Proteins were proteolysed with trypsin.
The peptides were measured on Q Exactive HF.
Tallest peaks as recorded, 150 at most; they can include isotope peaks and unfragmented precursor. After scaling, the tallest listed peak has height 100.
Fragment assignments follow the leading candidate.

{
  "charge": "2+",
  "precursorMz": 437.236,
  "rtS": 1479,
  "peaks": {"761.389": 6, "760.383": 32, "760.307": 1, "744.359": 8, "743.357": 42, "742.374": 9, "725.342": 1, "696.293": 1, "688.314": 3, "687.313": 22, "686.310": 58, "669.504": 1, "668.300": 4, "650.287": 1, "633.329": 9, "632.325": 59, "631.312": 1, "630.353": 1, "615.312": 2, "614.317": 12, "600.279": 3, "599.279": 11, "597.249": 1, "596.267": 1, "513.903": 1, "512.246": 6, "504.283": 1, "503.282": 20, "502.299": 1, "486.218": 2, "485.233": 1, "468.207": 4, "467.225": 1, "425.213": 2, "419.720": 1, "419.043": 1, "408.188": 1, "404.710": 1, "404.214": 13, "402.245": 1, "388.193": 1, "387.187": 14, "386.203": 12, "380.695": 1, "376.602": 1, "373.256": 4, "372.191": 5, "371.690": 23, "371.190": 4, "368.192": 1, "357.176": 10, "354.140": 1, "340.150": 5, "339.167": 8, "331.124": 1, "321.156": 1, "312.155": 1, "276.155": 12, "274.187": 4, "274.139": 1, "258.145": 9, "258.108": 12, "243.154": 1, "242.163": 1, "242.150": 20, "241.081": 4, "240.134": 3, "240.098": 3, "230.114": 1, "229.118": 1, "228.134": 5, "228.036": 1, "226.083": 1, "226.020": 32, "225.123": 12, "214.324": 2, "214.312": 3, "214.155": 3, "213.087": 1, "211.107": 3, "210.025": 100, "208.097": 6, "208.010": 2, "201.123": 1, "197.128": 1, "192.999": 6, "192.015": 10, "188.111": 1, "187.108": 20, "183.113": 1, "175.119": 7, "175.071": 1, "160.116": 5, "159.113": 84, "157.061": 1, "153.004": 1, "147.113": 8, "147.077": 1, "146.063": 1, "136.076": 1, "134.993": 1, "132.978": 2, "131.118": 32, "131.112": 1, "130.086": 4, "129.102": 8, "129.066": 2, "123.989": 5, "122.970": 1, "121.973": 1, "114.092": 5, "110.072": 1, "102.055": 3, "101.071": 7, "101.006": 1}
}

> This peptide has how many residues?
Number of residues: 7.

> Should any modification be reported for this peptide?
No modifications to list.

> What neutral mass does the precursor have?
(m/z − 1.00728) × 2 = 872.457 Da.

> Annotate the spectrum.
147.113 y1, 276.155 y2, 404.214 y3, 503.282 y4, 632.325 y5, 760.383 y6, 380.695 y6²⁺, 242.150 b2, 371.190 b3, 129.102 y1-H2O, 130.086 y1-NH3, 258.145 y2-H2O, 386.203 y3-H2O, 387.187 y3-NH3, 614.317 y5-H2O, 742.374 y6-H2O, 743.357 y6-NH3, 371.690 y6-H2O²⁺, 225.123 b2-NH3, 214.155 a2, 339.167 int(QEV-H2O), 357.176 int(QEV), 485.233 int(QEVQ), 486.218 int(EVQE), 101.071 imm. Q, 102.055 imm. E, 243.154 b2+i, 372.191 y6-H2O²⁺+i, 388.193 y3-NH3+i, 504.283 y4+i, 633.329 y5+i, 744.359 y6-NH3+i, 761.389 y6+i

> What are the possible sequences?
IQEVQEK
Reliability: 99%
Runners-up: -

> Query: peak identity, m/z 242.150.
The signal at m/z 242.150 corresponds to b2, namely the first 2 residues (IQ), charge 1+.